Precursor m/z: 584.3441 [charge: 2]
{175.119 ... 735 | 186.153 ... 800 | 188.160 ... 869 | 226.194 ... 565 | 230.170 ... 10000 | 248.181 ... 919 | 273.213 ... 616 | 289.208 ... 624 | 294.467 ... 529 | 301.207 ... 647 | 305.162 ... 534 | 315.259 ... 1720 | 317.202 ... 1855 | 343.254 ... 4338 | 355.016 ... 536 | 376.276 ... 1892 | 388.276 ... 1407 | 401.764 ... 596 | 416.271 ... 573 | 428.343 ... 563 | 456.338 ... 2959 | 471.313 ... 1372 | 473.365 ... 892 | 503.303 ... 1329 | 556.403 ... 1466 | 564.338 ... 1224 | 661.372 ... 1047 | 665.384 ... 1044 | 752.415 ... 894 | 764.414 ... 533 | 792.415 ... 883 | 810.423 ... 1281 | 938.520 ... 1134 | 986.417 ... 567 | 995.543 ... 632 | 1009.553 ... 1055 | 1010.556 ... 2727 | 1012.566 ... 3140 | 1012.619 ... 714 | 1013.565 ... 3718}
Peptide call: [TMT6plex]-SVSTGMK[TMT6plex] (prob. 99%)
Modified residues: a TMT 6/10/11-plex tag on the N-terminus and a TMT 6/10/11-plex tag on K7 | Backbone bonds with an ion: 6 of 6 | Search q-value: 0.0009 | Order not shown by the fragments: none
Peaks accounted for:
y1 +K[TMT6plex]	376.276
y3 +GM	564.338
y4 +T	665.384
y5 +S	752.415
b1 +[TMT6plex]-S	317.202
b2 +V	416.271
b3 +S	503.303
b5 +TG	661.372
b6 +M	792.415
a1	289.208
a2	388.276
a6	764.414
whole tag	230.170

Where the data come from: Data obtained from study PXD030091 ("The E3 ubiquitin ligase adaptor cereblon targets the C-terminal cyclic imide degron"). Species listed for the study: Homo sapiens and Bos taurus. Conditions of this sample: strain: HEK293T; material: cells. Proteins were subjected to digestion with trypsin. These are HCD spectra acquired on Orbitrap Fusion Lumos.